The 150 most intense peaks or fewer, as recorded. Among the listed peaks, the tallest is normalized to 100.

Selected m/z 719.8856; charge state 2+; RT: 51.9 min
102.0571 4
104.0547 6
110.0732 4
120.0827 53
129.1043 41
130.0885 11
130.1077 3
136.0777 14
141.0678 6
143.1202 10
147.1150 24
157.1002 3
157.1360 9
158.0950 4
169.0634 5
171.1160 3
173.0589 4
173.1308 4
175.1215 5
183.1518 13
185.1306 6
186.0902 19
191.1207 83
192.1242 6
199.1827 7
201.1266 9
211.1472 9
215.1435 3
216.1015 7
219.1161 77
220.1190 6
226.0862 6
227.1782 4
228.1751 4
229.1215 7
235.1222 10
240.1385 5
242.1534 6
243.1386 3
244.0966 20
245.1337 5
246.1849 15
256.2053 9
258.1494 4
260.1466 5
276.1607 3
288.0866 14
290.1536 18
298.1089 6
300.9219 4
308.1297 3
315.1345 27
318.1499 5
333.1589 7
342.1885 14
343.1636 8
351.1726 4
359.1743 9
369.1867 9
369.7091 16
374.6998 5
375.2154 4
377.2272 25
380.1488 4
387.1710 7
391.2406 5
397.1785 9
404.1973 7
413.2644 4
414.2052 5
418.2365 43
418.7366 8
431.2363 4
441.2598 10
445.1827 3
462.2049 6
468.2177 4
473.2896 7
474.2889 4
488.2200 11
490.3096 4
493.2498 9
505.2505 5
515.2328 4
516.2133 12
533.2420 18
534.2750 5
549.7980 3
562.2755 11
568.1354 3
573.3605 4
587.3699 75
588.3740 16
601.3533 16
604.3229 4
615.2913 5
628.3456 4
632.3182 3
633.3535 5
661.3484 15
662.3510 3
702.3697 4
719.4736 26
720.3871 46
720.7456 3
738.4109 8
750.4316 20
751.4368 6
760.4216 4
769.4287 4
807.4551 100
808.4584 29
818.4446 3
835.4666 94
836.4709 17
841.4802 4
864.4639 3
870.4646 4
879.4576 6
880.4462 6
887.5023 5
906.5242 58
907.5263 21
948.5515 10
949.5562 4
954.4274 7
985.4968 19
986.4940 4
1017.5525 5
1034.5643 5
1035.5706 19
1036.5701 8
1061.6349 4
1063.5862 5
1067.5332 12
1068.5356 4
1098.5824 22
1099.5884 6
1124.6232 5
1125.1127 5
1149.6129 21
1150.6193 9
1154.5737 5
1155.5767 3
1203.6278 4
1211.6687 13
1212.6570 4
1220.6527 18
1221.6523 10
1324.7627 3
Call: AFANEVGYPIMVK
Certainty: 99%
PTMs: none; Chemical formula: C67H103N15O18S; Precursor error: +16.7 ppm; Bond coverage: 11 of 12; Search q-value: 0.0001; Measured neutral mass: 1437.757 Da; Stretches of unproven order: A1-F2
Interpreted peaks: imm. E 102.0571, imm. M 104.0547, imm. F 120.0827, y1-H2O 129.1043, y1-NH3 130.0885, y1-H2O iso1 130.1077, imm. Y 136.0777, y1 147.1150, int. VG 157.1002, int. AN-CO 158.0950, int. PI-CO 183.1518, int. AN 186.0902, a2 191.1207, a2 iso1 192.1242, int. EV-CO 201.1266, int. PI 211.1472, int. NE-CO 216.1015, b2 219.1161, b2 iso1 220.1190, int. NE-H2O 226.0862, y2-H2O 228.1751, int. EV 229.1215, int. NE 244.0966, int. IM 245.1337, y2 246.1849, b3 290.1536, int. ANE 315.1345, int. GYP 318.1499, int. FAN 333.1589, int. PIM 342.1885, int. NEV 343.1636, y3 377.2272, b4-NH3 387.1710, b4 404.1973, int. ANEV 414.2052, int. GYPI 431.2363, int. PIMV 441.2598, int. FANE 462.2049, y4-NH3 473.2896, y4-NH3 iso1 474.2889, y4 490.3096, a5 505.2505, b5-H2O 515.2328, b5-NH3 516.2133, b5 533.2420, y5 587.3699, y5 iso1 588.3740, b6-NH3 615.2913, b6 632.3182, y6 750.4316, y6 iso1 751.4368, y7 807.4551, y7 iso1 808.4584, y8 906.5242, y8 iso1 907.5263, y9-H2O 1017.5525, y9 1035.5706, y9 iso1 1036.5701, y10 1149.6129, y10 iso1 1150.6193, y11-NH3 1203.6278, y11 1220.6527, y11 iso1 1221.6523

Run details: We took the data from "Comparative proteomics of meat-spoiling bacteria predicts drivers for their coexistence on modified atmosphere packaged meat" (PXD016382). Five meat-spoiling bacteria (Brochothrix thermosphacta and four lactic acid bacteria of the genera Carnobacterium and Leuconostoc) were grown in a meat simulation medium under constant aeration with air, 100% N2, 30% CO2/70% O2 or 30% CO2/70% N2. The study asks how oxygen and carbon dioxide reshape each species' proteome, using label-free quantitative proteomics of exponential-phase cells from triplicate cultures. Sample conditions: material: bacterial cells; medium: meat simulation medium; time: exponential growth phase. The peptides come from proteins digested with trypsin. Instrument: Q Exactive HF-X, HCD.